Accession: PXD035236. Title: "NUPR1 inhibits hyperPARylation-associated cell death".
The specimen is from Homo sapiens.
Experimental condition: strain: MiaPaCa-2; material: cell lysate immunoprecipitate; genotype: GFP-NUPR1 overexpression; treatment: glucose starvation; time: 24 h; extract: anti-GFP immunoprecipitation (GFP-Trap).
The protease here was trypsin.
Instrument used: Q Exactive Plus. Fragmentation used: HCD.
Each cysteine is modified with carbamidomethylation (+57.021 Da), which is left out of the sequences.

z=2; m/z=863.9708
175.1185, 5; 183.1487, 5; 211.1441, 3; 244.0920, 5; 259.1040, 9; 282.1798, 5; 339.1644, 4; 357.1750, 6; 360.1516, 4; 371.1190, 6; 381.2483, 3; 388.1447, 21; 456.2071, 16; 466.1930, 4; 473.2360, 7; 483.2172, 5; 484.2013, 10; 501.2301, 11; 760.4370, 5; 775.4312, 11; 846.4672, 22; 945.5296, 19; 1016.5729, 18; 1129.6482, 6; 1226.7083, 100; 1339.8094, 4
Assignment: SGNELPLAVASTADLIR
Reliability: 99%
Modifications: none
Elemental formula: C74H127N21O26
Theoretical neutral mass: 1725.9261 Da
Share of listed intensity explained: 90%
Protein's organism: Homo sapiens
Residues whose order the peaks leave open: S1-N3, S11-I16
Interpreted peaks: 175.12 (y1), 183.15 (int LP-CO), 211.14 (int LP), 244.09 (int NE), 259.10 (b3), 282.18 (int PLA), 339.16 (int NEL-H2O), 357.18 (int NEL), 360.15 (a4), 371.12 (b4-NH3), 381.25 (int PLAV), 388.14 (b4), 473.24 (a5), 483.22 (b5-H2O), 484.20 (b5-NH3), 501.23 (b5), 775.43 (y7), 846.47 (y8), 945.53 (y9), 1016.57 (y10), 1129.65 (y11), 1226.71 (y12)